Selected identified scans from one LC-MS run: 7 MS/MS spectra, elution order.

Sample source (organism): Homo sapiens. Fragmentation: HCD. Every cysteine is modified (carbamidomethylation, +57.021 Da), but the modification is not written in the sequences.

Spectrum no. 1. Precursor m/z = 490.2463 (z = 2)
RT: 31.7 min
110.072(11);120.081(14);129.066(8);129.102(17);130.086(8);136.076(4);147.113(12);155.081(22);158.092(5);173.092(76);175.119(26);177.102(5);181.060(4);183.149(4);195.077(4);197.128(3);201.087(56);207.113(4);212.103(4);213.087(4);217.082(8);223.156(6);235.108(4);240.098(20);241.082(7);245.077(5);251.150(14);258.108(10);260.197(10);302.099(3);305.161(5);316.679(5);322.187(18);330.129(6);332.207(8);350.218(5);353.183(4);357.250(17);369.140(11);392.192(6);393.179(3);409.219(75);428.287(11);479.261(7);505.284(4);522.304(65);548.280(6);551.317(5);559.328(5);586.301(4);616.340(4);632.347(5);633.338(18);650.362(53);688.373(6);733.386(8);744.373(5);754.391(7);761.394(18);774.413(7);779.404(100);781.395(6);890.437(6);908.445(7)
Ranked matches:
- AEEQLSFR (almost certain)
Fragment matches: y1 (175.119), y2 (322.187), y3 (409.219), y4 (522.304), y5 (650.362), y6 (779.404), y7 (908.445), b2 (201.087), b3 (330.129), y1-NH3 (158.092), y2-NH3 (305.161), y3-NH3 (392.192), y5-H2O (632.347), y5-NH3 (633.338), y5-H2O^2+ (316.679), y6-H2O (761.394), y7-H2O (890.437), a2 (173.092), internal SF-CO (207.113), internal SF (235.108), internal EQ-H2O (240.098), internal EQ (258.108), immonium F (120.081)

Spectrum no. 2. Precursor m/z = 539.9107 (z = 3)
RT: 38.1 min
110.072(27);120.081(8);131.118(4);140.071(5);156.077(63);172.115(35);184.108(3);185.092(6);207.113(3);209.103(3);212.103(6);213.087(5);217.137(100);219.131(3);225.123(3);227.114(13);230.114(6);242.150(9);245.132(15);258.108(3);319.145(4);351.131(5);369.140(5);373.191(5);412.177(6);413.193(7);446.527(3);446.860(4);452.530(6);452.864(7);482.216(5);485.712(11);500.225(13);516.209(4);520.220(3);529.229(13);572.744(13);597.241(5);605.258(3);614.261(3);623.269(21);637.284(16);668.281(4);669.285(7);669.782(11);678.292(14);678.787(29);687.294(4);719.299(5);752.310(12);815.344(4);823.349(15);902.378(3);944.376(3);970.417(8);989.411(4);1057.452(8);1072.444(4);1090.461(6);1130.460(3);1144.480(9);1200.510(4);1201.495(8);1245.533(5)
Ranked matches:
- MLQTSSFAN(deam)HSWAH (almost certain)
Fragment matches: y1 (156.077), y2 (227.114), y3 (413.193), y4 (500.225), y5 (637.284), y5^2+ (319.145), y6 (752.310), y7 (823.349), y7^2+ (412.177), y8 (970.417), y8^2+ (485.712), y9 (1057.452), y9^2+ (529.229), y10 (1144.480), y10^2+ (572.744), y11 (1245.533), y11^2+ (623.269), y12^2+ (687.294), b2 (245.132), b3 (373.191), y2-H2O (209.103), y4-H2O (482.216), y9-H2O^2+ (520.220), y11-H2O^2+ (614.261), y12-H2O^2+ (678.292), y12-NH3^2+ (678.787), a2 (217.137), internal QT-H2O (212.103), internal QT (230.114), internal LQ (242.150), immonium H (110.072), immonium F (120.081)

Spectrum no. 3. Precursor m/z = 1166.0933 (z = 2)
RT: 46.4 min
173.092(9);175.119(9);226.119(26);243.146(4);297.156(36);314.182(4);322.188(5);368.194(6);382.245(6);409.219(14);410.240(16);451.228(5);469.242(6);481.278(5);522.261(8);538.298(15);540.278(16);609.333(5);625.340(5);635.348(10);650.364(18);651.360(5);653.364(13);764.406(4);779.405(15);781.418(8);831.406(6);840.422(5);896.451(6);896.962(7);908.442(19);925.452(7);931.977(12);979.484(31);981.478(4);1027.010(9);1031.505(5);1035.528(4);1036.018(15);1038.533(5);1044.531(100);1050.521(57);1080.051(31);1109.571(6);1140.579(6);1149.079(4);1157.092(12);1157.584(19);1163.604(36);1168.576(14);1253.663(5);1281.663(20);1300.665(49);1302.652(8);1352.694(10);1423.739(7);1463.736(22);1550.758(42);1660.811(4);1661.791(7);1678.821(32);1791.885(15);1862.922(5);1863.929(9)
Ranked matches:
- TAAPQALQSYHLAAEEQLSFR (almost certain)
Fragment matches: y1 (175.119), y2 (322.188), y3 (409.219), y5 (650.364), y6 (779.405), y7 (908.442), y8 (979.484), y9 (1050.521), y10 (1163.604), y11 (1300.665), y12 (1463.736), y13 (1550.758), y14 (1678.821), y15 (1791.885), y15^2+ (896.451), y16 (1862.922), y16^2+ (931.977), y18^2+ (1044.531), y19^2+ (1080.051), b2 (173.092), b5 (469.242), b6 (540.278), b7 (653.364), b8 (781.418), b10 (1031.505), b11 (1168.576), b12 (1281.663), b13 (1352.694), b14 (1423.739), y14-H2O (1660.811), y14-NH3 (1661.791), y14-NH3^2+ (831.406), y18-H2O^2+ (1035.528), y18-NH3^2+ (1036.018), b3-H2O (226.119), b5-H2O (451.228), b6-H2O (522.261), b7-H2O (635.348), a11 (1140.579), a12 (1253.663), prec-H2O^2+ (1157.092), prec-NH3^2+ (1157.584), internal APQ (297.156), internal AAPQ (368.194), internal PQAL (410.240), internal PQALQ (538.298), y16 isotope (1863.929)

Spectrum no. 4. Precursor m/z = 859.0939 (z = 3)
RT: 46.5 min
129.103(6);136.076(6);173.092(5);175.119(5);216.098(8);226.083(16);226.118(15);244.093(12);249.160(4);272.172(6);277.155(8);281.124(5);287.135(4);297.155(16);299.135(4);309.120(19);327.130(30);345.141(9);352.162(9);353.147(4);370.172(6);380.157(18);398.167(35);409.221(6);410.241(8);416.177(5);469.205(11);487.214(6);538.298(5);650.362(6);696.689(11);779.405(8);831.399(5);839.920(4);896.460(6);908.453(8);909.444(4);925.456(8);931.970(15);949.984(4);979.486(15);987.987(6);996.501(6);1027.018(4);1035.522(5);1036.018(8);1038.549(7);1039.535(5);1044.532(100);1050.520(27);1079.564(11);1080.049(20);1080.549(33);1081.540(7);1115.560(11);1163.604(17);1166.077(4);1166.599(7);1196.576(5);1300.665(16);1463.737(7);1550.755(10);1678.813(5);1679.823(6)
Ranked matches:
- ENTAAPQALQSYHLAAEEQLSFR selected as M+1 (highly likely)
Fragment matches: y1 (175.119), y3 (409.221), y5 (650.362), y6 (779.405), y7 (908.453), y8 (979.486), y9 (1050.520), y10 (1163.604), y11 (1300.665), y12 (1463.737), y13 (1550.755), y14 (1678.813), y14^2+ (839.920), y16^2+ (931.970), y18^2+ (1044.532), y19^2+ (1080.049), y20^2+ (1115.560), y21^2+ (1166.077), b2 (244.093), b3 (345.141), b4 (416.177), b5 (487.214), b9 (896.460), y14-NH3^2+ (831.399), y18-H2O^2+ (1035.522), y18-NH3^2+ (1036.018), b2-H2O (226.083), b3-H2O (327.130), b4-H2O (398.167), b5-H2O (469.205), a2 (216.098), internal TA (173.092), internal PQ (226.118), internal NTA (287.135), internal APQ (297.155), internal PQAL (410.241), internal PQALQ (538.298), immonium Y (136.076), y19^2+ isotope (1080.549), y14 isotope (1679.823)

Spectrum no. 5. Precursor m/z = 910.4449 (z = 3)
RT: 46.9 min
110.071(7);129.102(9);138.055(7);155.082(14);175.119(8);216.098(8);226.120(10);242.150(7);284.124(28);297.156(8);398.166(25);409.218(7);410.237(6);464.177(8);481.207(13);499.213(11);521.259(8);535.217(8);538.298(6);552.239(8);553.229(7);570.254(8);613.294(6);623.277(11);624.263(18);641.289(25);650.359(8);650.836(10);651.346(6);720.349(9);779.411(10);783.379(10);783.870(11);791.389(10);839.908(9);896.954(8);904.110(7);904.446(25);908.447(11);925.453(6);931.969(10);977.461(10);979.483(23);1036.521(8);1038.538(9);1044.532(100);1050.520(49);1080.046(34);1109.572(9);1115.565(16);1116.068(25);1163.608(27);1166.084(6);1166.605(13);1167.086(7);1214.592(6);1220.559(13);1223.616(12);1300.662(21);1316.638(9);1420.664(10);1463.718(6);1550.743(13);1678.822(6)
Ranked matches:
- PGENTAAPQALQSYHLAAEEQLSFR selected as M+1 (highly likely)
Fragment matches: y1 (175.119), y3 (409.218), y5 (650.359), y6 (779.411), y7 (908.447), y8 (979.483), y10 (1163.608), y11 (1300.662), y11^2+ (650.836), y12 (1463.718), y13 (1550.743), y16^2+ (931.969), y18^2+ (1044.532), y19^2+ (1080.046), y20^2+ (1115.565), y21^2+ (1166.084), b2 (155.082), b3 (284.124), b4 (398.166), b5 (499.213), b6 (570.254), b7 (641.289), b11 (1050.520), b15^2+ (783.379), b16 (1678.822), b16^2+ (839.908), y22-NH3^2+ (1214.592), b5-H2O (481.207), b6-H2O (552.239), b6-NH3 (553.229), b7-H2O (623.277), b7-NH3 (624.263), a7 (613.294), prec-H2O^3+ (904.110), prec-NH3^3+ (904.446), internal NT (216.098), internal PQ (226.120), internal LQ (242.150), internal APQ (297.156), internal PQAL (410.237), internal PQALQ (538.298), immonium H (110.071), y20^2+ isotope (1116.068)

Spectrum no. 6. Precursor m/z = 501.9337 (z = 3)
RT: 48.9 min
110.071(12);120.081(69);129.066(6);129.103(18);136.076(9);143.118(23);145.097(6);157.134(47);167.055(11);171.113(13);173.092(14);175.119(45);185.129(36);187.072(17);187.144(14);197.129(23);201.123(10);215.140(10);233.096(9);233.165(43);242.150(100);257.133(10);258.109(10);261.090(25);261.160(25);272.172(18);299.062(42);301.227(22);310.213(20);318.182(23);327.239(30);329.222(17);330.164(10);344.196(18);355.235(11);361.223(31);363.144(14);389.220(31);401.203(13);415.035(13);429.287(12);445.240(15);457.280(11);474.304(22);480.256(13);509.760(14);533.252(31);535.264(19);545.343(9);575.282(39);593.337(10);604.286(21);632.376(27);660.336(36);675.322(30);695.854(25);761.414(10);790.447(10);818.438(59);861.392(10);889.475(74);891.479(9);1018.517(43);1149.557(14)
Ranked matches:
- LAGLMEAGESELKR (almost certain)
Fragment matches: y1 (175.119), y4 (545.343), y5 (632.376), y6 (761.414), y7 (818.438), y8 (889.475), y8^2+ (445.240), y9 (1018.517), y9^2+ (509.760), y10 (1149.557), y10^2+ (575.282), y12^2+ (660.336), y13^2+ (695.854), b2 (185.129), b3 (242.150), b4 (355.235), a2 (157.134), a4 (327.239), internal AG (129.066), internal GL-CO (143.118), internal GL (171.113), internal GE (187.072), internal ME-CO (233.096), internal EAG (258.109), internal ME (261.090), internal SEL (330.164)

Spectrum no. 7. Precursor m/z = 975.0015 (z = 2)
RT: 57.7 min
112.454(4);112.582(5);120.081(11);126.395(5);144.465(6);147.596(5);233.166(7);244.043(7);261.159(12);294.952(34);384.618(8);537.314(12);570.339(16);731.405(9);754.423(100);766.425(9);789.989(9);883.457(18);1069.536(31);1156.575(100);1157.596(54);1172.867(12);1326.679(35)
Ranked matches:
- FLSFQGISWEPSPGAGIR (highly likely)
Fragment matches: y6 (570.339), y8 (754.423), y9 (883.457), y10 (1069.536), y11 (1156.575), y13 (1326.679), b2 (261.159), a2 (233.166), immonium F (120.081)